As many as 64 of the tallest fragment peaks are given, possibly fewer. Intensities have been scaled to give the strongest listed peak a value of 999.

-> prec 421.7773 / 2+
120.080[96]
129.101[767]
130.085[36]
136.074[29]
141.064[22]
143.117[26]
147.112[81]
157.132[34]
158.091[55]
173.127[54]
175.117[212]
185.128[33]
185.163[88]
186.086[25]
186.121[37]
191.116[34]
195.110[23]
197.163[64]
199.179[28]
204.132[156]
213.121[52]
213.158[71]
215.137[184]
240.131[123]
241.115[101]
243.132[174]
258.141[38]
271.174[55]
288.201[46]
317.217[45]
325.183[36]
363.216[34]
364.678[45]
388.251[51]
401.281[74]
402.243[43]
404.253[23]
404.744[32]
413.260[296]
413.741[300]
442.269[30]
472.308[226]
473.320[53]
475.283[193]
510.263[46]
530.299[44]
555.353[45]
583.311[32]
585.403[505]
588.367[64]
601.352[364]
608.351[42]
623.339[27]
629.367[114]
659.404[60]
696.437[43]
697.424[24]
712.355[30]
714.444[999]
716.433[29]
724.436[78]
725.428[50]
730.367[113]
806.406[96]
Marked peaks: 175.12 y1+, 288.20 y2+, 401.28 y3+, 585.40 y5+, 714.44 y6+, 258.14 b2+, 442.27 b4+, 555.35 b5+, 158.09 y1-NH3+, 271.17 y2-NH3+, 696.44 y6-H2O+, 697.42 y6-NH3+, 240.13 b2-H2O+, 241.12 b2-NH3+, 213.12 b4-NH3++, 413.26 prec-NH3++
Best hit: KEIALLR (prob. 95%)
Modified residues: none
Elemental formula: C38H71N11O10
Theoretical neutral mass: 841.5385 Da
Precursor mass error: +1.8 ppm
Share of listed intensity explained: 38%
Bonds covered: 5 of 6
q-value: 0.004
Observed mass: 841.540 Da
Residues the ladder does not order: I3-A4
Probable second peptide in the scan: QGALSALGK, 2+, precursor 422.75. Ions: 147.11 y1+, 186.09 b2+, 204.13 y2+, 317.22 y3+, 388.25 y4+, 475.28 y5+, 588.37 y6+, 659.40 y7+

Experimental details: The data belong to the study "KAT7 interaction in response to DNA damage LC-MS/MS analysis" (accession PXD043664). Sample from Homo sapiens. The study asks which proteins bind the acetyltransferase KAT7 when cells face DNA damage. HCT116 cells were left untreated or treated with etoposide, and KAT7 with its partners was immunoprecipitated with a KAT7-specific antibody and analysed by LC-MS/MS. Conditions of this sample: strain: HCT116; material: cells, KAT7 immunoprecipitate; extract: anti-KAT7 immunoprecipitation. The peptides come from proteins digested with trypsin. Fragment spectra were generated by HCD and measured on Orbitrap Exploris 480.